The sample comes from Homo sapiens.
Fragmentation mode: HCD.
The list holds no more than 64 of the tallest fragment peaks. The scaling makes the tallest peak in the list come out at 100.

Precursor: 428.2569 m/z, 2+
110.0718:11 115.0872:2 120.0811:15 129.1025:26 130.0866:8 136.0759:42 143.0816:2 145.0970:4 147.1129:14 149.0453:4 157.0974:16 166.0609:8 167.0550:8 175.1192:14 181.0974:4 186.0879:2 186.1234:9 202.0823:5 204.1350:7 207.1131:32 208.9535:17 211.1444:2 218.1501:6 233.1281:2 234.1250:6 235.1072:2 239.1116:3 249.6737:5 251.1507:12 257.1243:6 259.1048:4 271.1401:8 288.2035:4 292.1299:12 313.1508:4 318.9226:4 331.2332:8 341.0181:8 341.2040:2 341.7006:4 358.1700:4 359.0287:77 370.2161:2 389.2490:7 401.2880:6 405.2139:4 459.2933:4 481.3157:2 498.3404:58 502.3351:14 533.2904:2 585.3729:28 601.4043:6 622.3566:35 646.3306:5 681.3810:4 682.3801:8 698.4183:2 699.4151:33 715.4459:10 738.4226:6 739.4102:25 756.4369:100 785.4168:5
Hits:
#1 VGNSPLLR, 0.99
Modifications: none; Molecular formula: C37H66N12O11; Protein match: Zinc finger protein 19 (ZNF19, P17023); Residues the ladder does not order: none
Assigned peaks: y1 = 175.12, y2 = 288.20, y3 = 401.29, y4 = 498.34, y4++ = 249.67, y5 = 585.37, y6 = 699.42, y7 = 756.44, b2 = 157.10, b3 = 271.14, b4 = 358.17, y4-NH3 = 481.32, y6-H2O++ = 341.20, y6-NH3++ = 341.70, y7-H2O = 738.42, y7-NH3 = 739.41, a2 = 129.10, int(NS) = 202.08, int(PL) = 211.14, int(GNS) = 259.10